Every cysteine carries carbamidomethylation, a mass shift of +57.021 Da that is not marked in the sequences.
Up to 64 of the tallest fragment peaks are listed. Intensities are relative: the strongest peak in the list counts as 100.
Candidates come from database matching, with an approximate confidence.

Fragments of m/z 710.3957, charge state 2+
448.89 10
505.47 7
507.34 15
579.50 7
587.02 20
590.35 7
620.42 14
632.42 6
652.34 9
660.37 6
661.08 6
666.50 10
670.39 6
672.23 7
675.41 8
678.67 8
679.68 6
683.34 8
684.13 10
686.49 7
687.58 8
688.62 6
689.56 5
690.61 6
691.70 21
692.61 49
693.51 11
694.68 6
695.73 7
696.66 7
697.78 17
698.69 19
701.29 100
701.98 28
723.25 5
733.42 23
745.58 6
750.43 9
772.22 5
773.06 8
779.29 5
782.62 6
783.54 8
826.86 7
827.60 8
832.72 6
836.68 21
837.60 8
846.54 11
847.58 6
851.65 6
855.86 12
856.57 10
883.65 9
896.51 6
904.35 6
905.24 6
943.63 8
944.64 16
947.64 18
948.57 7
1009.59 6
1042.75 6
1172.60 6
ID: QDTQTLLINFVK - good, 90%
Formula: C64H106N16O20
Error: -0.1 ppm
Share of listed intensity explained: 29%
Order not shown by the fragments: Q1-Q4, N9-K12
Assignments: y4 (507.34), y5 (620.42), y6 (733.42), y7 (846.54), y8 (947.64), b6-NH3 (670.39), b8-NH3 (896.51), b9-H2O (1009.59), precursor-H2O++ (701.29), y7 M+1 (847.58), y8 M+1 (948.57)

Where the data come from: The sample was obtained from Magallana gigas. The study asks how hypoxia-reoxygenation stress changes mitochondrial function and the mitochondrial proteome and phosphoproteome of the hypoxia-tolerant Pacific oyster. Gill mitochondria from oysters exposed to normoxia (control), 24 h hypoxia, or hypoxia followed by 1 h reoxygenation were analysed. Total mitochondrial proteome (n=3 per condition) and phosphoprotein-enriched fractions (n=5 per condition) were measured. Experimental condition: material: gill mitochondria; extract: phosphoprotein-enriched mitochondrial proteins. Proteolytic enzyme: trypsin. Expect fragment mass errors of up to 0.5 m/z.